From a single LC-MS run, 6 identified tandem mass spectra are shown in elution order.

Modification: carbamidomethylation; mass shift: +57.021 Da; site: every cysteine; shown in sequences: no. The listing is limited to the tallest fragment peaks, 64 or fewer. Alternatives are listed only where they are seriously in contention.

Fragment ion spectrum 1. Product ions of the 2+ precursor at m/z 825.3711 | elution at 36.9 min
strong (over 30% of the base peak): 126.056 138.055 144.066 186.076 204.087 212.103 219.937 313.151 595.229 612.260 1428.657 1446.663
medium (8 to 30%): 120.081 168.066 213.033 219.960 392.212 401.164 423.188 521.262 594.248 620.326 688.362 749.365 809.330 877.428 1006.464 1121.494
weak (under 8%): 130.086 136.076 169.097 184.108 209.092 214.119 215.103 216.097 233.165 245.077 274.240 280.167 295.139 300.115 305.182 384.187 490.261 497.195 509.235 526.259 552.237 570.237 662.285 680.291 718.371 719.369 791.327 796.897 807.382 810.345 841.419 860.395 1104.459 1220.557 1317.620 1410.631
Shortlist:
1. EPVDEQEVESGTK with O-linked sugar of composition HexNAc1 (+203.079 Da) (unlocalised) (prob. 0.90)
What each peak is: 130.086 y1-NH3, 138.055 ox HexNAc fragment, 144.066 ox HexNAc fragment, 168.066 ox HexNAc-2H2O, 186.076 ox HexNAc-H2O, 204.087 ox HexNAc, 209.092 b2-H2O, 215.103 internal VD, 245.077 internal DE, 305.182 y3, 392.212 y4, 423.188 b4-H2O, 521.262 y5, 552.237 b5-H2O, 570.237 b5, 620.326 y6, 680.291 b6-H2O, 749.365 y7, 809.330 b7-H2O, 860.395 y8-NH3, 877.428 y8, 1006.464 y9, 1104.459 y10-NH3, 1121.494 y10, 1220.557 y11, 1317.620 y12, 1446.663 Y0

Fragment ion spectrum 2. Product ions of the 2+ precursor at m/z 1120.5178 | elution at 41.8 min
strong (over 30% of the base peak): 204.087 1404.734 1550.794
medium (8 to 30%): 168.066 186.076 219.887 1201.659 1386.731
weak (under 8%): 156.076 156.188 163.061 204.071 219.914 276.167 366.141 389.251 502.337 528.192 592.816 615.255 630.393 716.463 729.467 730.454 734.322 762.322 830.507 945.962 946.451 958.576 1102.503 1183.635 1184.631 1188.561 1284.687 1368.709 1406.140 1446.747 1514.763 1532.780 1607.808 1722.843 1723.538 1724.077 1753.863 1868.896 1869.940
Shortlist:
1. EN[+1038.3751]QTVQLITR (prob. 0.90)
PTMs: an N-glycan of composition HexNAc2Hex3Fuc1 on N2
Formula: C90H154N18O47
Calculated monoisotopic mass: 2239.0214 Da
Mass error: -0.1 ppm
Intensity explained: 79%
Cleavages seen: 7 of 9
Residues whose order the peaks leave open: E1-N2, T9-R10
What each peak is: 168.066 ox HexNAc-2H2O, 186.076 ox HexNAc-H2O, 204.087 ox HexNAc, 276.167 y2, 366.141 ox HexHexNAc, 389.251 y3, 502.337 y4, 528.192 ox Hex2HexNAc, 630.393 y5, 729.467 y6, 830.507 y7, 958.576 y8, 1201.659 Y0, 1404.734 Y1, 1550.794 Y1+Fuc, 1607.808 Y2, 1753.863 Y2+Fuc

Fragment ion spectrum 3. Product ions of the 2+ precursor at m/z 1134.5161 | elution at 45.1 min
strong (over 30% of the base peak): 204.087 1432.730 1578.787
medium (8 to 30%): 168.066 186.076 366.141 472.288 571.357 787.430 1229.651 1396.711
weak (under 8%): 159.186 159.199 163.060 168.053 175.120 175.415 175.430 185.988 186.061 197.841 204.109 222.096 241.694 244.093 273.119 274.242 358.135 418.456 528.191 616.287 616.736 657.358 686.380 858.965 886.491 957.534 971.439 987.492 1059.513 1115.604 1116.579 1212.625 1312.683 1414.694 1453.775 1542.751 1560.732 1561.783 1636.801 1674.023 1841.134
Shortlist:
1. N[+1038.3751]GTAVTDVPSLR (prob. 0.90)
PTMs: an N-glycan of composition HexNAc2Hex3Fuc1 on N1
Formula: C91H154N18O48
Calculated monoisotopic mass: 2267.0163 Da
Mass error: +0.6 ppm
Intensity explained: 79%
Cleavages seen: 8 of 11
Residues whose order the peaks leave open: G2-T3, P9-L11
What each peak is: 168.066 ox HexNAc-2H2O, 175.120 y1, 186.076 ox HexNAc-H2O, 204.087 ox HexNAc, 273.119 b3, 366.141 ox HexHexNAc, 472.288 y4, 528.191 ox Hex2HexNAc, 571.357 y5, 686.380 y6, 787.430 y7, 886.491 y8, 957.534 y9, 1115.604 y11, 1229.651 Y0, 1432.730 Y1, 1578.787 Y1+Fuc

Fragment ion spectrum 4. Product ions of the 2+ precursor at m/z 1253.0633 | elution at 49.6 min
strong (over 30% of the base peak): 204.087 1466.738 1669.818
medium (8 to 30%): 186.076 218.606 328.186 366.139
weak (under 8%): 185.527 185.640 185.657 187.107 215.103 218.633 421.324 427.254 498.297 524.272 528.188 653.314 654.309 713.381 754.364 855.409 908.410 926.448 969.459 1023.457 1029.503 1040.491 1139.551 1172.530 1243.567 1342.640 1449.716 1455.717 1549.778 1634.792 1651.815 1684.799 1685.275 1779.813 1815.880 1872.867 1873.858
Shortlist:
1. DVLVAN[+1038.3751]TTETEFK (prob. 0.90)
PTMs: an N-glycan of composition HexNAc2Hex3Fuc1 on N6
Formula: C104H169N17O53
Calculated monoisotopic mass: 2504.1052 Da
Mass error: +2.7 ppm
Intensity explained: 81%
Cleavages seen: 8 of 12
Residues whose order the peaks leave open: D1-V2, T10-K13
What each peak is: 186.076 ox HexNAc-H2O, 187.107 a2, 204.087 ox HexNAc, 215.103 b2, 328.186 b3, 366.139 ox HexHexNAc, 427.254 b4, 498.297 b5, 524.272 y4, 528.188 ox Hex2HexNAc, 653.314 y5, 713.381 b7, 754.364 y6, 855.409 y7, 926.448 b9-NH3, 969.459 y8, 1023.457 y9-NH3, 1040.491 y9, 1139.551 y10, 1466.738 Y0, 1669.818 Y1, 1815.880 Y1+Fuc

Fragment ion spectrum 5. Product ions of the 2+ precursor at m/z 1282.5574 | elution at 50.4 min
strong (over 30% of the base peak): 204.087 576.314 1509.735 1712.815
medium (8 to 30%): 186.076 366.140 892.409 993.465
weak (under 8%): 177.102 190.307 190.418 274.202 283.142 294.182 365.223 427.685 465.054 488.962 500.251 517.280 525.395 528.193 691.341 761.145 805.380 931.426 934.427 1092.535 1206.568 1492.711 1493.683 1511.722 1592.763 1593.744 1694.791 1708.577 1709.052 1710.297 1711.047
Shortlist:
1. GFVN[+1054.3700]VTSNDPNAFK (prob. 0.90)
PTMs: an N-glycan of composition HexNAc2Hex4 on N4
Formula: C107H166N20O52
Calculated monoisotopic mass: 2563.0960 Da
Mass error: +1.7 ppm
Intensity explained: 86%
Cleavages seen: 9 of 13
Residues whose order the peaks leave open: G1-V3, P10-N11, F13-K14
What each peak is: 177.102 a2, 186.076 ox HexNAc-H2O, 204.087 ox HexNAc, 283.142 internal PNA, 294.182 y2, 365.223 y3, 366.140 ox HexHexNAc, 500.251 b5-NH3, 517.280 b5, 528.193 ox Hex2HexNAc, 576.314 y5, 691.341 y6, 805.380 y7, 892.409 y8, 934.427 b9, 993.465 y9, 1092.535 y10, 1206.568 y11, 1509.735 Y0, 1712.815 Y1

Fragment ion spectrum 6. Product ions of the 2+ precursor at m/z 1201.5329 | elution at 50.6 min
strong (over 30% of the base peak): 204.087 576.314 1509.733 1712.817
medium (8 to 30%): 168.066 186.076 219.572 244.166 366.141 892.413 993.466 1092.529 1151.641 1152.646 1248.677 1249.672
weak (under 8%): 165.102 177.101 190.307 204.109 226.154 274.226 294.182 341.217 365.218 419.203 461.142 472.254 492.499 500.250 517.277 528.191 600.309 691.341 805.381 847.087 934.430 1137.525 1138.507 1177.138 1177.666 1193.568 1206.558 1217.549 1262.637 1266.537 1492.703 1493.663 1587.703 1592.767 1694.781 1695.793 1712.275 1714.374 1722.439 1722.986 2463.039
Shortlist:
1. GFVN[+892.3172]VTSNDPNAFK (prob. 0.90)
PTMs: an N-glycan of composition HexNAc2Hex3 on N4
Formula: C101H156N20O47
Calculated monoisotopic mass: 2401.0432 Da
Mass error: +3.4 ppm
Intensity explained: 65%
Cleavages seen: 8 of 13
Residues whose order the peaks leave open: G1-N4, P10-N11, F13-K14
What each peak is: 168.066 ox HexNAc-2H2O, 177.101 a2, 186.076 ox HexNAc-H2O, 204.087 ox HexNAc, 294.182 y2, 365.218 y3, 366.141 ox HexHexNAc, 500.250 b5-NH3, 517.277 b5, 528.191 ox Hex2HexNAc, 576.314 y5, 600.309 b6-H2O, 691.341 y6, 805.381 y7, 892.413 y8, 934.430 b9, 993.466 y9, 1092.529 y10, 1509.733 Y0, 1712.817 Y1

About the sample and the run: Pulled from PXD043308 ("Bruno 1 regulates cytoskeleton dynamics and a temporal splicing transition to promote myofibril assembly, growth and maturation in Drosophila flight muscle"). Derived from Drosophila melanogaster. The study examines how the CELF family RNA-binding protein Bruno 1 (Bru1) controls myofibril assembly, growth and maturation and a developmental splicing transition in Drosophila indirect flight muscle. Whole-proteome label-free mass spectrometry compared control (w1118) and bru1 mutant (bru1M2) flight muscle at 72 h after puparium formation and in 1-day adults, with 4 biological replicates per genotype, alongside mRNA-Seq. Recorded for this sample: material: flight muscle. Protease for the digest: trypsin. Measured on Q Exactive HF (HCD).